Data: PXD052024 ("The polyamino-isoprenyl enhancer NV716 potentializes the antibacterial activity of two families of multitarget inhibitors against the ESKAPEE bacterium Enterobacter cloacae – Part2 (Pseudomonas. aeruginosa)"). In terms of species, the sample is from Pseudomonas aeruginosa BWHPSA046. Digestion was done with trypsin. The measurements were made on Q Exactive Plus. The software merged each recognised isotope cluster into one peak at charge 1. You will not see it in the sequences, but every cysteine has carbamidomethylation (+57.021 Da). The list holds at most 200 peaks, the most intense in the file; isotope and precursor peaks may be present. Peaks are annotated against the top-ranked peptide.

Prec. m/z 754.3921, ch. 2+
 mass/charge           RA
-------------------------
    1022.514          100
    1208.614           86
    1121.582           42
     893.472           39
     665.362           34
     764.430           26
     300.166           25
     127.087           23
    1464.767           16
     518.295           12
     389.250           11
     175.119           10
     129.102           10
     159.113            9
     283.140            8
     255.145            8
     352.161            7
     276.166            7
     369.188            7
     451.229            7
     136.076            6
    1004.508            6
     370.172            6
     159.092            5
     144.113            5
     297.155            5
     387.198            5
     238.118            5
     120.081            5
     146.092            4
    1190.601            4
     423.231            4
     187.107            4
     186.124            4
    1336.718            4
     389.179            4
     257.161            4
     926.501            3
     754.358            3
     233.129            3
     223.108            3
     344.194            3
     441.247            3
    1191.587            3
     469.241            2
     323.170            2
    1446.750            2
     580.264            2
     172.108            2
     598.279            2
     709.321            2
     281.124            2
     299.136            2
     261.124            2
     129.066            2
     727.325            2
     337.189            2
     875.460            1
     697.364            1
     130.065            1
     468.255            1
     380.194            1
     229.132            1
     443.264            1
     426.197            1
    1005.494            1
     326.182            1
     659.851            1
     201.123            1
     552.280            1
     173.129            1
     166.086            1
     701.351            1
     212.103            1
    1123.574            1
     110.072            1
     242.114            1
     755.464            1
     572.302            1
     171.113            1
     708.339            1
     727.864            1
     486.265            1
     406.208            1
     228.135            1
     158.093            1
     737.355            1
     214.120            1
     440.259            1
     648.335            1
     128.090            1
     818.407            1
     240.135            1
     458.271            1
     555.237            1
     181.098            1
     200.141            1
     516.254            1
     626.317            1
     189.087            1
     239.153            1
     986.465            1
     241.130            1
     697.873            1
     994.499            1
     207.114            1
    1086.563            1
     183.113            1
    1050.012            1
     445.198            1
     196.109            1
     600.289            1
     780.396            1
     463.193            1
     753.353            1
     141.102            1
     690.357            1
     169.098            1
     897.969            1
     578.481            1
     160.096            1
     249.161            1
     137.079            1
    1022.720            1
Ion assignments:
* 120.081 = immonium F
* 129.066 = b2
* 158.093 = y1-NH3
* 159.113 = internal SV-CO
* 169.098 = internal SV-H2O
* 175.119 = y1
* 187.107 = internal SV
* 276.166 = y2
* 283.140 = b3-NH3
* 300.166 = b3
* 369.188 = b4-H2O
* 370.172 = b4-NH3
* 387.198 = b4
* 389.250 = y3
* 458.271 = a5
* 468.255 = b5-H2O
* 469.241 = b5-NH3
* 486.265 = b5
* 518.295 = y4
* 598.279 = b6-NH3
* 648.335 = y5-NH3
* 665.362 = y5
* 690.357 = y11^2
* 727.325 = b7-NH3
* 764.430 = y6
* 875.460 = y7-H2O
* 893.472 = y7
* 1004.508 = y8-H2O
* 1005.494 = y8-NH3
* 1022.514 = y8
* 1121.582 = y9
* 1190.601 = y10-H2O
* 1191.587 = y10-NH3
* 1208.614 = y10
Proposed peptides:
* AGK[+43.0058]SVEEVFELTR: 0.75
* [+43.0058]-AGKSVEEVFELTR: 0.10
Taxon: Pseudomonas aeruginosa